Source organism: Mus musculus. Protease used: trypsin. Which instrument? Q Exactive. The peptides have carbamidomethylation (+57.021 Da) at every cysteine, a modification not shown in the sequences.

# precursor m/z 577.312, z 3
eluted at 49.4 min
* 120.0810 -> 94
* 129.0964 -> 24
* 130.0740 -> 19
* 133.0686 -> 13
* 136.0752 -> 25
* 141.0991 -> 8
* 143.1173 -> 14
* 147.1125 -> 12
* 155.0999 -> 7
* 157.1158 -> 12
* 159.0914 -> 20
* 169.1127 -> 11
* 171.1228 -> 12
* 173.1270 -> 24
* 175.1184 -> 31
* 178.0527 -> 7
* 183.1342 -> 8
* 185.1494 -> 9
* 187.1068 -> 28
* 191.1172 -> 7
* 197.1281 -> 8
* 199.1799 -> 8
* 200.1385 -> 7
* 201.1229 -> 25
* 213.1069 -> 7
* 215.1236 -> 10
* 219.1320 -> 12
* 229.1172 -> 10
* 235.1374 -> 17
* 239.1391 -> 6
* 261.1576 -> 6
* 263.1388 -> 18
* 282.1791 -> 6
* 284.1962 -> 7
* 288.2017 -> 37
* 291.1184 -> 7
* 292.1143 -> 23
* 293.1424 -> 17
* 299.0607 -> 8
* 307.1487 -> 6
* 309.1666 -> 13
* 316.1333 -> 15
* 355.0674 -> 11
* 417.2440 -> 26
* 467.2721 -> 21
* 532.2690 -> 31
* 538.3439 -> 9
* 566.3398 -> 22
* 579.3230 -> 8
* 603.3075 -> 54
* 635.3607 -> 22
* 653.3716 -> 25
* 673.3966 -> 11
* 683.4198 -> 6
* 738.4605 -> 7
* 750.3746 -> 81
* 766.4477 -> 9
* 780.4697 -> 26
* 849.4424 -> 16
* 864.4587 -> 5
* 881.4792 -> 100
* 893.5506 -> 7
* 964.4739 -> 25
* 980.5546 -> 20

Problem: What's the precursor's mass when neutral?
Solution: 1728.914 Da, which is the difference m/z − 1.00728 multiplied by 3.

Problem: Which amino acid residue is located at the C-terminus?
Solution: Arginine (R)

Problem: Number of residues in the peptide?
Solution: 15 residues.

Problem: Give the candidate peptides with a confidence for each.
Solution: RPVNVSLDVFADEIR
Certainty: 0.99

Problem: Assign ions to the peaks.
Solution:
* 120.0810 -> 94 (F immonium)
* 129.0964 -> 24 (unknown)
* 130.0740 -> 19 (unknown)
* 133.0686 -> 13 (unknown)
* 136.0752 -> 25 (unknown)
* 141.0991 -> 8 (unknown)
* 143.1173 -> 14 (unknown)
* 147.1125 -> 12 (unknown)
* 155.0999 -> 7 (unknown)
* 157.1158 -> 12 (unknown)
* 159.0914 -> 20 (unknown)
* 169.1127 -> 11 (unknown)
* 171.1228 -> 12 (unknown)
* 173.1270 -> 24 (int SL-CO)
* 175.1184 -> 31 (y1)
* 178.0527 -> 7 (unknown)
* 183.1342 -> 8 (unknown)
* 185.1494 -> 9 (unknown)
* 187.1068 -> 28 (int VS)
* 191.1172 -> 7 (unknown)
* 197.1281 -> 8 (int PV)
* 199.1799 -> 8 (unknown)
* 200.1385 -> 7 (unknown)
* 201.1229 -> 25 (int SL)
* 213.1069 -> 7 (unknown)
* 215.1236 -> 10 (unknown)
* 219.1320 -> 12 (unknown)
* 229.1172 -> 10 (int LD)
* 235.1374 -> 17 (unknown)
* 239.1391 -> 6 (unknown)
* 261.1576 -> 6 (unknown)
* 263.1388 -> 18 (unknown)
* 282.1791 -> 6 (unknown)
* 284.1962 -> 7 (unknown)
* 288.2017 -> 37 (y2)
* 291.1184 -> 7 (unknown)
* 292.1143 -> 23 (unknown)
* 293.1424 -> 17 (unknown)
* 299.0607 -> 8 (unknown)
* 307.1487 -> 6 (unknown)
* 309.1666 -> 13 (unknown)
* 316.1333 -> 15 (unknown)
* 355.0674 -> 11 (unknown)
* 417.2440 -> 26 (y3)
* 467.2721 -> 21 (b4)
* 532.2690 -> 31 (y4)
* 538.3439 -> 9 (a5)
* 566.3398 -> 22 (b5)
* 579.3230 -> 8 (unknown)
* 603.3075 -> 54 (y5)
* 635.3607 -> 22 (b6-H2O)
* 653.3716 -> 25 (b6)
* 673.3966 -> 11 (unknown)
* 683.4198 -> 6 (unknown)
* 738.4605 -> 7 (a7)
* 750.3746 -> 81 (y6)
* 766.4477 -> 9 (b7)
* 780.4697 -> 26 (unknown)
* 849.4424 -> 16 (y7)
* 864.4587 -> 5 (b8-NH3)
* 881.4792 -> 100 (b8)
* 893.5506 -> 7 (unknown)
* 964.4739 -> 25 (y8)
* 980.5546 -> 20 (b9)

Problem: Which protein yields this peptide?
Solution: Potassium voltage-gated channel subfamily A member 5 (Kcna5, Q61762), residues 178 to 192.

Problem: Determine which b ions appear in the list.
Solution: b4, b5, b6, b7, b8 and b9.